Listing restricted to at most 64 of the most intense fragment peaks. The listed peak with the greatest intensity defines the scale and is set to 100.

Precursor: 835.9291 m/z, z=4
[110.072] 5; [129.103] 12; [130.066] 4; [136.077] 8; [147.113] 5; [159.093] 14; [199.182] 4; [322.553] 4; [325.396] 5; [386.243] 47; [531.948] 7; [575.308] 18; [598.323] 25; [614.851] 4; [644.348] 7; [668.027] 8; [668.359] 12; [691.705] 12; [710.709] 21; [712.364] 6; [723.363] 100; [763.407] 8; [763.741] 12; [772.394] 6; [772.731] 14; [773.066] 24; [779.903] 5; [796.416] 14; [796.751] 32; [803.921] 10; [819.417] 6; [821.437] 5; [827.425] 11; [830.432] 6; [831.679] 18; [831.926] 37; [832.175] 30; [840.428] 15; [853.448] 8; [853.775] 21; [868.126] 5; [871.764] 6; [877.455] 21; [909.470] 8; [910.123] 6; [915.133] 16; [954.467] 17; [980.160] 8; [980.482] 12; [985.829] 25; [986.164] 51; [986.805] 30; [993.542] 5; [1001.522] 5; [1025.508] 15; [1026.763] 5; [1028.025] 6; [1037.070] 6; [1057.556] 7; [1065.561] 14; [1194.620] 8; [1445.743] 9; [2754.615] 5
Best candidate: EVRPDRLAPDGRTEPVAAAAGWANGANPDPAAK
How sure: 90%
Formula: C143H226N46O47
Monoisotopic mass: 3339.6708 Da
Intensity explained: 60%
Protein match: Leucine--tRNA ligase (leuS, A0A8S0VVF4)
Location: 663-695
Measured neutral mass: 3339.687 Da
Ions assigned:
y1-H2O 129.103
y1 147.113
immonium W 159.093
y4 386.243
b10²⁺ 575.308
y6 598.323
b18³⁺ 644.348
b19³⁺ 668.027
b19³⁺ 13C 668.359
b20³⁺ 691.705
b21³⁺ 710.709
y7 712.364
b22³⁺ 772.731
b22³⁺ 13C 773.066
b23³⁺ 796.416
b23³⁺ 13C 796.751
precursor-NH3⁴⁺ 831.679
precursor-NH3⁴⁺ 13C 831.926
precursor-NH3⁴⁺ 13C2 832.175
y9 840.428
b25³⁺ 853.448
b25³⁺ 13C 853.775
b27³⁺ 915.133
y10 954.467
b29³⁺ 985.829
y30³⁺ 986.164
b19²⁺ 1001.522
y11 1025.508
b21²⁺ 1065.561

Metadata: Source species: Acididesulfobacillus acetoxydans. Sample details: strain: DSM 29876; material: cells; medium: anoxic basal medium with glycerol and yeast extract; time: mid-exponential phase; treatment: sulfate as electron acceptor (20 mM sulfate). Cleavage enzyme: trypsin. Precursors were fragmented using HCD; instrument: Orbitrap Exploris 480.